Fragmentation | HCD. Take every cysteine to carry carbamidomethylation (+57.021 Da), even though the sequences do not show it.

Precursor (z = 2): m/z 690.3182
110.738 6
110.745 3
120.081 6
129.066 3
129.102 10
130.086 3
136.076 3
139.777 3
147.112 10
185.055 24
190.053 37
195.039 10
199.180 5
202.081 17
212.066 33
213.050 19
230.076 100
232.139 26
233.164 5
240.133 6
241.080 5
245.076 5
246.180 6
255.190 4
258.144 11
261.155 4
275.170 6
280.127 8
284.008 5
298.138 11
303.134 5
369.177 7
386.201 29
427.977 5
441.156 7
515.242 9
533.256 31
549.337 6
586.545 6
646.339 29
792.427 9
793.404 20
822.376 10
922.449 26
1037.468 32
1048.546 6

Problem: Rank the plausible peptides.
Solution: DNLDEFIEEQK (almost certain, 99%)

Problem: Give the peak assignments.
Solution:
230.076 b(2)
212.066 b(2)-H2O
1037.468 y(8)
533.256 y(4)
386.201 y(3)-H2O
646.339 y(5)
922.449 y(7)
793.404 y(6)
213.050 b(2)-NH3
202.081 a(2)
258.144 y(2)-NH3
129.102 y(1)-H2O
147.112 y(1)
515.242 y(4)-H2O
441.156 b(4)-NH3
275.170 y(2)
120.081 imm. F
245.076 internal DE
130.086 y(1)-NH3

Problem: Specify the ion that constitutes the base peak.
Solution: At m/z 230.076 the ion is b(2), which denotes the first 2 residues (DN), charge 1+.

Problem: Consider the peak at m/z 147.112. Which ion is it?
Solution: m/z 147.112 represents y(1), namely the last residue (K), charge 1+.